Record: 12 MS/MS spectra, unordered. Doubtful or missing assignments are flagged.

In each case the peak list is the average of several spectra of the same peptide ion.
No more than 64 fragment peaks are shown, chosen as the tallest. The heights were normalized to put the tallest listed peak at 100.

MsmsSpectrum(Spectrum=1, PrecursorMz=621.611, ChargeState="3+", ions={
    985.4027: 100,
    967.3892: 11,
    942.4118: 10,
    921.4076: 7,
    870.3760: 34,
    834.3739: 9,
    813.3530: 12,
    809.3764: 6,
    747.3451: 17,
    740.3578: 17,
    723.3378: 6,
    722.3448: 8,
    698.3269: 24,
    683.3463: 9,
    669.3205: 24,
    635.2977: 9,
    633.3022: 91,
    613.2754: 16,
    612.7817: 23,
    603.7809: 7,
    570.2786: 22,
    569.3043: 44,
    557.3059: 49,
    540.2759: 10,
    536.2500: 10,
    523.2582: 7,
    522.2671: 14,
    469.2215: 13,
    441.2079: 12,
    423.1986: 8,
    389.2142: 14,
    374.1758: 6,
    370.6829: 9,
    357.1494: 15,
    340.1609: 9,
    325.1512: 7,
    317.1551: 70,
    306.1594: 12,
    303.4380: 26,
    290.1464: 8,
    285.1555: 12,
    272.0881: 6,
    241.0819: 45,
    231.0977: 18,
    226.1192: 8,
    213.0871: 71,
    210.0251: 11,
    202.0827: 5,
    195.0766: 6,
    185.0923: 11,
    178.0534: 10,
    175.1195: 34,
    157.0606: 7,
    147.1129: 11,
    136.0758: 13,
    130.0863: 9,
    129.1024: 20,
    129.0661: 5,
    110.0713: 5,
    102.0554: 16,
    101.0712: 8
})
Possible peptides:
* NPQTVEASDSSNPM(ox)VDR (confidence 99%)
Explained intensity: 43% | Order not fixed by the main ion series: N1-Q3, S8-D9
Assignments:
  101.0712 imm. Q
  102.0554 imm. E
  175.1195 y1
  195.0766 b2-NH3
  285.1555 y5-CH4SO^2
  290.1464 y2
  317.1551 y5^2
  340.1609 b3
  374.1758 y6^2
  389.2142 y3
  423.1986 b4-H2O
  441.2079 b4
  522.2671 b5-H2O
  536.2500 y4
  540.2759 b5
  569.3043 y5-CH4SO
  633.3022 y5
  669.3205 b6
  683.3463 y6-CH4SO
  722.3448 b7-H2O
  723.3378 b7-H2O 13C
  740.3578 b7
  747.3451 y6
  809.3764 b8-H2O
  834.3739 y7
  921.4076 y8
  942.4118 b9

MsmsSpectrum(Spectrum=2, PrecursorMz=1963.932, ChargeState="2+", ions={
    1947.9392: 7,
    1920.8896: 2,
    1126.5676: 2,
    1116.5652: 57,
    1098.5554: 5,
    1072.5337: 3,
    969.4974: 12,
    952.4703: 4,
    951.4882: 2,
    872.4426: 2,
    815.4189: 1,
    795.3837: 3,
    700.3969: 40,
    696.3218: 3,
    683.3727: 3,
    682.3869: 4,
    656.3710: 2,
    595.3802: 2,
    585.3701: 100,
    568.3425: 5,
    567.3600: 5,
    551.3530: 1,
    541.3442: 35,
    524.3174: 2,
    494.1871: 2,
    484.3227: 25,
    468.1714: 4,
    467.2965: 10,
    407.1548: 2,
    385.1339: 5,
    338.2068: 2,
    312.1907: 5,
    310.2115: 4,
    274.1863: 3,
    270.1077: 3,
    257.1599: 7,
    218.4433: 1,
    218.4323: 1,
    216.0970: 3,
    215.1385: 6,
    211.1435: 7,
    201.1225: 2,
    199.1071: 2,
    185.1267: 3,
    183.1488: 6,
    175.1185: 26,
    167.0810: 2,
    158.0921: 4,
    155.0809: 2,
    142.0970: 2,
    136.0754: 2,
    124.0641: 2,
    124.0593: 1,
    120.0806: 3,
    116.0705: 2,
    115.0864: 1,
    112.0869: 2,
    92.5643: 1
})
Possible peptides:
* M(ox)VDDEELLELVEM(ox)EVRELLSQYDFPGDDTPIVR (confidence 90%)
Explained intensity: 82% | Order not fixed by the main ion series: M1-D23, P30-I31
Assignments:
  112.0869 imm. R-NH3
  120.0806 imm. F
  136.0754 imm. Y
  155.0809 internal-PG
  158.0921 y1-NH3
  175.1185 y1
  183.1488 internal-PI-CO
  199.1071 internal-TP
  201.1225 internal-LS
  211.1435 internal-PI
  216.0970 internal-SQ
  257.1599 y2-NH3
  270.1077 internal-PGD
  274.1863 y2
  310.2115 internal-PIV
  312.1907 internal-TPI
  385.1339 internal-PGDD
  407.1548 internal-QYD
  467.2965 y4-NH3
  484.3227 y4
  494.1871 internal-SQYD
  567.3600 y5-H2O
  568.3425 y5-NH3
  585.3701 y5
  682.3869 y6-H2O
  683.3727 y6-NH3
  700.3969 y6
  815.4189 y7
  872.4426 y8
  951.4882 y9-H2O
  952.4703 y9-NH3
  969.4974 y9
  1098.5554 y10-H2O
  1116.5652 y10
  1947.9392 y17-NH3

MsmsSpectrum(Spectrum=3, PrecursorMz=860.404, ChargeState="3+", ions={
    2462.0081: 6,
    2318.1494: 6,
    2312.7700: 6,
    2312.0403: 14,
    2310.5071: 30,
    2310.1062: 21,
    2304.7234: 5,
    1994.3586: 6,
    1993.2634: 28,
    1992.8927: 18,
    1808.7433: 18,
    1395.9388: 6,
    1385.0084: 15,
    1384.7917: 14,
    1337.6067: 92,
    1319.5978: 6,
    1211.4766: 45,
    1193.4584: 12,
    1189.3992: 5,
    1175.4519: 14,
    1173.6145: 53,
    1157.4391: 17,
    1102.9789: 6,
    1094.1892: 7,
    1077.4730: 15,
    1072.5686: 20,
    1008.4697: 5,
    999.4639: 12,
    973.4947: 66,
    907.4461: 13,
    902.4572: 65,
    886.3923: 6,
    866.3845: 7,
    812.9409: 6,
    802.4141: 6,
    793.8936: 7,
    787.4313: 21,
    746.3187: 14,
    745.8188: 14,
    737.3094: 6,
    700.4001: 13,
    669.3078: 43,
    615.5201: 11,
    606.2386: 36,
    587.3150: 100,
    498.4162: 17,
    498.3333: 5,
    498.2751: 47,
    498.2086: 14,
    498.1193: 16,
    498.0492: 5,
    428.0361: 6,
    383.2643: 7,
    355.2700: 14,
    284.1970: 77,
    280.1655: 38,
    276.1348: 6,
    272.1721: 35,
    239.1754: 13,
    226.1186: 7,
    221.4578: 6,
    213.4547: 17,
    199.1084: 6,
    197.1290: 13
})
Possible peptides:
* MS(ph)QTVHFQGNPVTVAN(deam)SIPQAGSK (confidence 50%)
* MSQT(ph)VHFQGNPVTVAN(deam)SIPQAGSK (confidence 40%)
The doubt is over which residue is modified.
Assignments (first sequence):
  587.3150 y6
  700.4001 y7
  787.4313 y8
  902.4572 y9
  973.4947 y10
  1072.5686 y11
  1173.6145 y12
  1992.8927 b18

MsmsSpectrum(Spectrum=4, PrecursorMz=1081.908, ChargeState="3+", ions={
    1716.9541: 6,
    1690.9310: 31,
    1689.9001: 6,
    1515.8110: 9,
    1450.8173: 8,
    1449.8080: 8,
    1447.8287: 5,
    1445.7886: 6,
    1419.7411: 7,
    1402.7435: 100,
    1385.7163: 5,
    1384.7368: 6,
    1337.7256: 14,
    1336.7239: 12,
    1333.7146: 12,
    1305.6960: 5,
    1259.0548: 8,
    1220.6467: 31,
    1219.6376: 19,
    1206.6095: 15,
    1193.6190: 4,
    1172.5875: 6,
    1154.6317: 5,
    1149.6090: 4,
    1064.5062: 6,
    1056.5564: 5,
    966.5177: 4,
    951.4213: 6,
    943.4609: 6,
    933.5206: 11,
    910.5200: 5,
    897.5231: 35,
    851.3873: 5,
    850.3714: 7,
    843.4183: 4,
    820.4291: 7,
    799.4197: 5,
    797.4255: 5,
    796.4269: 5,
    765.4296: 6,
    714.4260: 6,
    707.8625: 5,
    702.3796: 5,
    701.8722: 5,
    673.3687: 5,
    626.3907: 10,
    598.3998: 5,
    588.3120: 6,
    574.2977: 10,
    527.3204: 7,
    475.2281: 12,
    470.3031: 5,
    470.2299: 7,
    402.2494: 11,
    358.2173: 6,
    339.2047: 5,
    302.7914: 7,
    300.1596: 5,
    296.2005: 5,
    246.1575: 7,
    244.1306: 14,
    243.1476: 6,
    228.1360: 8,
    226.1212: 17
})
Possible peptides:
* NKPEAQFQLMN(deam)LLSLLPVGTDIFVVGENR (confidence 90%)
Explained intensity: 39% | Order not fixed by the main ion series: N1-K2, P3-Q8, M10-L15, T20-D21, G26-R29
Assignments:
  226.1212 b2-NH3
  243.1476 b2
  470.2299 internal-PVGTD
  475.2281 y4
  574.2977 y5
  673.3687 y6
  701.8722 y13^2
  702.3796 y13^2 13C
  799.4197 b14-H2O^2
  820.4291 y7
  933.5206 y8
  943.4609 b8
  1056.5564 b9
  1149.6090 y10
  1206.6095 y11
  1305.6960 y12
  1384.7368 y13-H2O
  1385.7163 y13-NH3
  1402.7435 y13
  1515.8110 y14

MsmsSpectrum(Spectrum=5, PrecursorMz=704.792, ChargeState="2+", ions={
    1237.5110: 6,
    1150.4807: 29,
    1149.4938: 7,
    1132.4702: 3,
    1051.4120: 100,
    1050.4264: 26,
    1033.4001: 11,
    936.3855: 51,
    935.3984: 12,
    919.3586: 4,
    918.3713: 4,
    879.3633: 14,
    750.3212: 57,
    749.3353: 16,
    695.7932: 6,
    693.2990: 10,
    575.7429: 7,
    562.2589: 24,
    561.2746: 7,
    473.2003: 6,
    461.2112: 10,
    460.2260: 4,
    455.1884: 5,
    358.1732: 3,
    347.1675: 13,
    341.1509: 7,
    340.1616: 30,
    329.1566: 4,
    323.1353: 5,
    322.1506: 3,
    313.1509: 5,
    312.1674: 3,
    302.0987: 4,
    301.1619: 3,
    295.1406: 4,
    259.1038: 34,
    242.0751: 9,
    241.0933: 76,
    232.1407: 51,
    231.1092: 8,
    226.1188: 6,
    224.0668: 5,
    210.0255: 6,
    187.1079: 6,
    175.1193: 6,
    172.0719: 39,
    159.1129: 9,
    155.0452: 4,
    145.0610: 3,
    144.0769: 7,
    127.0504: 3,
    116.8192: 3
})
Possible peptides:
* NGSVDGEGMTNN(deam)GR (confidence 99%)
Explained intensity: 84% | Order not fixed by the main ion series: N1-G2
Assignments:
  127.0504 internal-GS-H2O
  144.0769 a2
  145.0610 internal-GS
  155.0452 b2-NH3
  159.1129 internal-SV-CO
  172.0719 b2
  175.1193 y1
  187.1079 internal-SV
  231.1092 a3
  232.1407 y2
  241.0933 b3-H2O
  242.0751 b3-NH3
  259.1038 b3
  302.0987 internal-DGE
  329.1566 y3-H2O
  340.1616 b4-H2O
  347.1675 y3
  358.1732 b4
  455.1884 b5-H2O
  461.2112 y4
  473.2003 b5
  562.2589 y5
  575.7429 y11^2
  693.2990 y6
  695.7932 precursor-H2O^2
  750.3212 y7
  879.3633 y8
  918.3713 y9-H2O
  919.3586 y9-NH3
  936.3855 y9
  1033.4001 y10-H2O
  1051.4120 y10
  1132.4702 y11-H2O
  1150.4807 y11
  1237.5110 y12

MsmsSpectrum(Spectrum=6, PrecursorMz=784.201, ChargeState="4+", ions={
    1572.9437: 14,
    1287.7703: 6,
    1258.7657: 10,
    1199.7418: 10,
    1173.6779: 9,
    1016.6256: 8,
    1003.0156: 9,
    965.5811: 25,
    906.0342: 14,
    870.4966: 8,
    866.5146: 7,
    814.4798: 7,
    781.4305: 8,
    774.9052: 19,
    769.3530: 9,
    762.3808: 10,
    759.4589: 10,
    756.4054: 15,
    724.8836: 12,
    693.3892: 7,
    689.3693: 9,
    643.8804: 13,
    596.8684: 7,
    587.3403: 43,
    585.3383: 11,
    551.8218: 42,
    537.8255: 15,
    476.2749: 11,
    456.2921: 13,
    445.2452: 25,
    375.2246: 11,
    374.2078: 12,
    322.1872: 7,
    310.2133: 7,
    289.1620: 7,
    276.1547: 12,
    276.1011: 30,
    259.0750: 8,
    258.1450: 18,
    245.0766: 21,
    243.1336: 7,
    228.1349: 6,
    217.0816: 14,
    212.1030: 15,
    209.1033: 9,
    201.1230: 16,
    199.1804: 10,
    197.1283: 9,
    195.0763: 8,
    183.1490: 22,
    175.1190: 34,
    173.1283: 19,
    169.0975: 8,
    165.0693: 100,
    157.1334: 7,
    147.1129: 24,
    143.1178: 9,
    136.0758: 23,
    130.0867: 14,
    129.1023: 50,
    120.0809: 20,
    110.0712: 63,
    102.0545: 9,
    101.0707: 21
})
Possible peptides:
* M(ox)QPGITLRDLVHAIPLYAIKQGLLTVEK (confidence 90%)
Explained intensity: 41% | Order not fixed by the main ion series: M1-Q2, P3-H12, P15-Y17, A18-Q21, G22-L24
Assignments:
  101.0707 imm. Q
  102.0545 imm. E
  110.0712 imm. H
  129.1023 y1-H2O
  130.0867 y1-NH3
  136.0758 imm. Y
  147.1129 y1
  212.1030 b2-CH4SO
  258.1450 y2-H2O
  259.0750 b2-NH3
  276.1011 b2
  276.1547 y2
  322.1872 internal-HAI
  374.2078 internal-PLY
  375.2246 y3
  445.2452 internal-PLYA
  476.2749 y4
  689.3693 b12^2
  693.3892 b7-CH4SO
  724.8836 b13^2
  759.4589 y7
  781.4305 b14^2
  870.4966 y8-NH3
  1199.7418 y11
  1287.7703 y23-NH3^2
  1572.9437 y14

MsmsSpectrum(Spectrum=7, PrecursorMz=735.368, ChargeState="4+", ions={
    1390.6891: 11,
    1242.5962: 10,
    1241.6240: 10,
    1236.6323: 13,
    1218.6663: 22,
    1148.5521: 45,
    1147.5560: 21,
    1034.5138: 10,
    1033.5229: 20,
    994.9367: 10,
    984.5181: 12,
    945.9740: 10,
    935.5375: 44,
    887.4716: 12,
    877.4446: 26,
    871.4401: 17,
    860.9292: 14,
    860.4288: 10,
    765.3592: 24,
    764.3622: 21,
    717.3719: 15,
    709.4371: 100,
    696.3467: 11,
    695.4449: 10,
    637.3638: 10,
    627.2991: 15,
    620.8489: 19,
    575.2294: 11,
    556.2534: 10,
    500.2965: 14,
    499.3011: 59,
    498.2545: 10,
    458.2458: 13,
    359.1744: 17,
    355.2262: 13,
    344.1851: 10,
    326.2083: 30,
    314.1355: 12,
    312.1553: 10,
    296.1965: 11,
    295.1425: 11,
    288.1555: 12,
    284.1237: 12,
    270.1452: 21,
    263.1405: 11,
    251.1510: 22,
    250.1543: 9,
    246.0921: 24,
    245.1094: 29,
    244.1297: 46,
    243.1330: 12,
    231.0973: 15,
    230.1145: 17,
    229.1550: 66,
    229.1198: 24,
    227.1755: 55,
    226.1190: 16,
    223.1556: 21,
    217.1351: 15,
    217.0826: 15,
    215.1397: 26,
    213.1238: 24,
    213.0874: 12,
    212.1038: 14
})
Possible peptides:
* MNIVVAQDLYPESLEGDEPEPLPQVR (confidence 90%)
Explained intensity: 28% | Order not fixed by the main ion series: M1-N2, V5-D8, Y10-E15, G16-E18, P19-E20, P21-L22, P23-R26
Assignments:
  246.0921 b2
  250.1543 y4^2
  314.1355 internal-PES
  355.2262 y6^2
  359.1744 b3
  458.2458 b4
  499.3011 y4
  500.2965 y4 13C
  709.4371 y6
  871.4401 b8
  935.5375 y8
  984.5181 b9
  1034.5138 y18^2
  1236.6323 y11

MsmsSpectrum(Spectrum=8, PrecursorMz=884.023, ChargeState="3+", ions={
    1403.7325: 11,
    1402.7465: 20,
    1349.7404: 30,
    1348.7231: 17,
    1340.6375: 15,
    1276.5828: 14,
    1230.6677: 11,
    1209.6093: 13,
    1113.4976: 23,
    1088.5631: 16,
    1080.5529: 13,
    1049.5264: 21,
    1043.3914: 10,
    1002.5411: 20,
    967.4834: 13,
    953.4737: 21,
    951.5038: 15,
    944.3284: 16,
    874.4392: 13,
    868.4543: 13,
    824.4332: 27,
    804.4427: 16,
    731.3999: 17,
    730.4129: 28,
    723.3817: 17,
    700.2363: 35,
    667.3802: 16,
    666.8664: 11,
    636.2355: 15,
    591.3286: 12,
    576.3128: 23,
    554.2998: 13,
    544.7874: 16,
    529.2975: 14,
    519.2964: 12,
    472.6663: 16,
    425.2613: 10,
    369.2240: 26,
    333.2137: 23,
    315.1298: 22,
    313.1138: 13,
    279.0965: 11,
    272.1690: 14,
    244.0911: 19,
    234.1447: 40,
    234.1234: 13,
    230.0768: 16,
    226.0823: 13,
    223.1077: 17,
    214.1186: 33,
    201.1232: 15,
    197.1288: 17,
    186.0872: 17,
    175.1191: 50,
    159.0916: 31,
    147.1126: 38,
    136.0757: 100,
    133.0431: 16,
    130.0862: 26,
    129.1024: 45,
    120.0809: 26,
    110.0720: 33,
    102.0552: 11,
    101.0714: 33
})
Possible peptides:
* NDAM(ox)HDPM(ox)VN(deam)ESYC(cam)ETFGWVSK (confidence 99%)
Explained intensity: 47% | Order not fixed by the main ion series: N1-D2, A3-D6, P7-M8, N10-S12
Assignments:
  102.0552 imm. E
  110.0720 imm. H
  120.0809 imm. F
  129.1024 y1-H2O
  130.0862 y1-NH3
  133.0431 imm. C(cam)
  136.0757 imm. Y
  147.1126 y1
  159.0916 imm. W
  230.0768 b2
  234.1447 y2
  333.2137 y3
  472.6663 b8^2
  519.2964 y4
  576.3128 y5
  636.2355 b6-CH4SO
  700.2363 b6
  723.3817 y6
  824.4332 y7
  944.3284 b8
  953.4737 y8
  1043.3914 b9
  1113.4976 y9
  1276.5828 y10

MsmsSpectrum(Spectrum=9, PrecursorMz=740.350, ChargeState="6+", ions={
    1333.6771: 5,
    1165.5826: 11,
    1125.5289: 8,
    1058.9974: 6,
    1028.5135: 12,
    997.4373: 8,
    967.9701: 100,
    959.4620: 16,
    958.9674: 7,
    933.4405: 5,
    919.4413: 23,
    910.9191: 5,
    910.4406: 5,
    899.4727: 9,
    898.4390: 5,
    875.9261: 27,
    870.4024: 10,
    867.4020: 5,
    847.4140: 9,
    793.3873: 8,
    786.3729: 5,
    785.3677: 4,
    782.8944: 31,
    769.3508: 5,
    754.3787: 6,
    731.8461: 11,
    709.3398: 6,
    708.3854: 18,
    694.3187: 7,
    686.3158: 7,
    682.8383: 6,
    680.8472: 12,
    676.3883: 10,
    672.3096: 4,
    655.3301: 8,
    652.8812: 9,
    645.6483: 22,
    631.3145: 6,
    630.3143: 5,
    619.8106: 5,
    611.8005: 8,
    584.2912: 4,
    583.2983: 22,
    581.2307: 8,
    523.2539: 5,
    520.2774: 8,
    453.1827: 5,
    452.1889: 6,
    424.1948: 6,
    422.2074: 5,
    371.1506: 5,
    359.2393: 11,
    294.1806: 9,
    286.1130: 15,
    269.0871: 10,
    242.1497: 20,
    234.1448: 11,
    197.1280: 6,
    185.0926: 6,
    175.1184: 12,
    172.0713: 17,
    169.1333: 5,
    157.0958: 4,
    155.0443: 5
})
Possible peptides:
* N(deam)TDFFGLVDGLNFAVQYQGKN(deam)GN(deam)PSGEGFTSGVTNNGRDALR (confidence 20%)
* NTDFFGLVDGLN(deam)FAVQYQGKN(deam)GN(deam)PSGEGFTSGVTNNGRDALR (confidence 15%)
* N(deam)TDFFGLVDGLN(deam)FAVQYQGKN(deam)GNPSGEGFTSGVTNNGRDALR (confidence 15%)
The doubt is over which residue is modified.
Assignments (first sequence):
  157.0958 internal-GV
  172.0713 internal-NG
  175.1184 y1
  185.0926 internal-PS
  286.1130 internal-NNG
  359.2393 y3
  371.1506 internal-PSGE
  584.2912 y17^3
  645.6483 y19^3
  680.8472 y13^2
  754.3787 y14^2
  782.8944 y15^2
  847.4140 y16^2
  875.9261 y17^2
  898.4390 y8-NH3
  910.4406 y18-H2O^2
  910.9191 y18-NH3^2
  919.4413 y18^2
  958.9674 y19-H2O^2
  959.4620 y19-NH3^2
  967.9701 y19^2

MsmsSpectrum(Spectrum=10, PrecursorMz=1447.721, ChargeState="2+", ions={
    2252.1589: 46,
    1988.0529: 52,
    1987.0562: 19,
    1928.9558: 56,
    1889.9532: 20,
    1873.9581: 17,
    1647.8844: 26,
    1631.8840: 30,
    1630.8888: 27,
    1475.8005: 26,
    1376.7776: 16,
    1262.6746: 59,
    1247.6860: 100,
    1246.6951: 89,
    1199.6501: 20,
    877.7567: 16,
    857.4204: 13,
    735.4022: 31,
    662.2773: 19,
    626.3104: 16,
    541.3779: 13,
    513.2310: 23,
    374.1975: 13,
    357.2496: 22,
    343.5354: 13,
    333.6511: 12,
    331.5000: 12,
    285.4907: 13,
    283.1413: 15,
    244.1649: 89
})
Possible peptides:
* NSVETMM(ox)VNLEGVDIPLGMISQYLPK (confidence 70%)
* NSVETM(ox)MVNLEGVDIPLGMISQYLPK (confidence 15%)
The doubt is over which residue is modified.
Assignments (first sequence):
  244.1649 y2
  283.1413 b3-H2O
  357.2496 y3
  513.2310 b5-H2O
  662.2773 b6
  735.4022 y6
  1246.6951 y11
  1247.6860 y11 13C
  1630.8888 y15
  1631.8840 y15 13C
  1987.0562 y18

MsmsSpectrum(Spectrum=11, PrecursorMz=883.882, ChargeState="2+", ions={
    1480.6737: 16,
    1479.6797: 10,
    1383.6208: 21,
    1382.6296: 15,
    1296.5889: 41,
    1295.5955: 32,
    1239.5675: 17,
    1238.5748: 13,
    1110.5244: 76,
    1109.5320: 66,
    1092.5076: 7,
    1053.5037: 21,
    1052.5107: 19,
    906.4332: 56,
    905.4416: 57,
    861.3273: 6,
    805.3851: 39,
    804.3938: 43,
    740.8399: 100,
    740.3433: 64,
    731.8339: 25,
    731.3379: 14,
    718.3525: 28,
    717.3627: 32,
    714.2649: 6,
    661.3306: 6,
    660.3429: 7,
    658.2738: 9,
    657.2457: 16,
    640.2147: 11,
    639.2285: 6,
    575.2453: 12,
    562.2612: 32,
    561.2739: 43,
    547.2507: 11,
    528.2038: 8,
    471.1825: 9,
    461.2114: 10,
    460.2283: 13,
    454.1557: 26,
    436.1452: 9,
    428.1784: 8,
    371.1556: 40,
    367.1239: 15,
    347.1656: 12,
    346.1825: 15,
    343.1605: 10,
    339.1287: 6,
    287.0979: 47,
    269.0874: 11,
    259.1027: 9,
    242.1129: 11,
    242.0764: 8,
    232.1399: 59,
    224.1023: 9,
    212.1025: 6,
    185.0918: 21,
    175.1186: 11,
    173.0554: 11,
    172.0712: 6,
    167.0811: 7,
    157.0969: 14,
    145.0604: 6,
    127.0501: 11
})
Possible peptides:
* N(deam)GNPSGEGFTSGVTNN(deam)GR (confidence 60%)
* NGN(deam)PSGEGFTSGVTNN(deam)GR (confidence 30%)
* N(deam)GNPSGEGFTSGVTN(deam)NGR (confidence 5%)
The doubt is over which residue is modified.
Assignments (first sequence):
  145.0604 a2
  157.0969 internal-GV
  167.0811 internal-PS-H2O
  172.0712 internal-GN
  173.0554 b2
  175.1186 y1
  185.0918 internal-PS
  212.1025 internal-NP
  224.1023 internal-PSG-H2O
  232.1399 y2
  242.1129 internal-PSG
  259.1027 a3
  269.0874 b3-H2O
  287.0979 b3
  347.1656 y3
  367.1239 b4-NH3
  371.1556 internal-PSGE
  428.1784 internal-PSGEG
  454.1557 b5-NH3
  461.2114 y4
  471.1825 b5
  528.2038 b6
  547.2507 y11-NH3^2
  562.2612 y5
  575.2453 internal-PSGEGF
  640.2147 b7-NH3
  657.2457 b7
  661.3306 y6
  714.2649 b8
  718.3525 y7
  731.8339 y15-H2O^2
  740.8399 y15^2
  805.3851 y8
  906.4332 y9
  1053.5037 y10
  1092.5076 y11-H2O
  1110.5244 y11
  1239.5675 y12
  1296.5889 y13
  1383.6208 y14
  1480.6737 y15

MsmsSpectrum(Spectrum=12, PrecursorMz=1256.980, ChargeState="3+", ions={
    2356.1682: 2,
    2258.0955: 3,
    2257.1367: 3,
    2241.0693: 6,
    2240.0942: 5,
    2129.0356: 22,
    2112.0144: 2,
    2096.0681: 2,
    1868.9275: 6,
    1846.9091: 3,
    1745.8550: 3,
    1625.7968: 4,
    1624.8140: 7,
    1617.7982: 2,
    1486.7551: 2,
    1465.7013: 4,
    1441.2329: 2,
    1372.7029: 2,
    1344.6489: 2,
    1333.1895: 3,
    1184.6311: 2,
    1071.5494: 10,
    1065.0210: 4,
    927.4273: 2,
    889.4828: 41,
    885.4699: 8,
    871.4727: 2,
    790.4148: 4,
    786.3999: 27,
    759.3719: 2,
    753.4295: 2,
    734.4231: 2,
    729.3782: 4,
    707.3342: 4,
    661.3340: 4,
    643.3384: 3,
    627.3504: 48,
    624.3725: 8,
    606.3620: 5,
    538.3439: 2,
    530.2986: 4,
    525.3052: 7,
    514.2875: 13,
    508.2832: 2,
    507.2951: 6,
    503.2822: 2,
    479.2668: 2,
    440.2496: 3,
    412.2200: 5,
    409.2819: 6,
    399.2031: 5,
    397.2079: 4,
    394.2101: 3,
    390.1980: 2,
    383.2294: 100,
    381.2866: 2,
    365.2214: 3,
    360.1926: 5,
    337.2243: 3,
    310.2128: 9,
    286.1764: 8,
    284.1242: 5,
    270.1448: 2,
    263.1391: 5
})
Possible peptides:
* N(deam)GIAAIGYKSQPVLVQPGQTGAMNSTLWVGPEIQDK (confidence 99%)
Explained intensity: 38% | Order not fixed by the main ion series: N1-K9, S10-Q11, P12-L14, V15-Q16, P17-Q19, G21-A22, P31-E32, Q34-K36
Assignments:
  284.1242 internal-GPE
  310.2128 internal-PVL
  390.1980 y3
  397.2079 internal-GPEI
  409.2819 internal-PVLV
  412.2200 internal-SQPV
  503.2822 y4
  643.3384 y11^2
  729.3782 y6
  786.3999 y7
  871.4727 b9-H2O
  885.4699 y8
  889.4828 b9
  1065.0210 y20^2
  1071.5494 y9
  1184.6311 y10
  1333.1895 y25^2
  1372.7029 y12
  1486.7551 y13
  1617.7982 y14
  1624.8140 b32-H2O^2
  1745.8550 y16
  1846.9091 y17
  2112.0144 y20-NH3
  2129.0356 y20
  2356.1682 y22

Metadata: The specimen is from Escherichia coli. Frag. method: HCD.